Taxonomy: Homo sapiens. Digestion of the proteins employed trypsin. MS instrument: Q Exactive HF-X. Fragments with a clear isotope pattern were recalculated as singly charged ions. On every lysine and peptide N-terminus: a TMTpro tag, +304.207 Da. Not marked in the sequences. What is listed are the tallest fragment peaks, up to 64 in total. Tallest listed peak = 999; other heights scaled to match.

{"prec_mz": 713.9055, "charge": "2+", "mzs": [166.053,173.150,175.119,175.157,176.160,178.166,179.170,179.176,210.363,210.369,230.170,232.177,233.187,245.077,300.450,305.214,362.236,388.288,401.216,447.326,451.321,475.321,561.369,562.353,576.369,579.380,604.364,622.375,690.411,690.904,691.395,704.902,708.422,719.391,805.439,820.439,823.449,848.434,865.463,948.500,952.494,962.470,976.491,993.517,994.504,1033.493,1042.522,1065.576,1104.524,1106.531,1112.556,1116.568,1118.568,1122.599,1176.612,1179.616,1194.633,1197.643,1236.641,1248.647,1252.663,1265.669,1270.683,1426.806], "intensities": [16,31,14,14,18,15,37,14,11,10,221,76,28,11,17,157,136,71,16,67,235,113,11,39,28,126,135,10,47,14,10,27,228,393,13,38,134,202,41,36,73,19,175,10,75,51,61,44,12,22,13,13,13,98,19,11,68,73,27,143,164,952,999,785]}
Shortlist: {"GLEDEQK": 0.99}
Precursor error: +0.3 ppm; Matched intensity: 48%; Bonds covered: 6 of 6; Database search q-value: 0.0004; Observed mass: 1425.796 Da
Peak assignments: 1426.81: p | 719.39: b4 | 451.32: y1 | 708.42: y3 | 848.43: b5 | 976.49: b6 | 305.21: whole tag | 362.24: b1 | 604.36: b3 | 823.45: y4 | 579.38: y2 | 475.32: b2 | 952.49: y5 | 447.33: a2 | 690.41: y3-H2O | 1065.58: y6 | 562.35: y2-NH3 | 820.44: a5 | 948.50: a6 | 576.37: a3 | 704.90: p-H2O²⁺ | 805.44: y4-H2O | 561.37: y2-H2O | 691.40: y3-NH3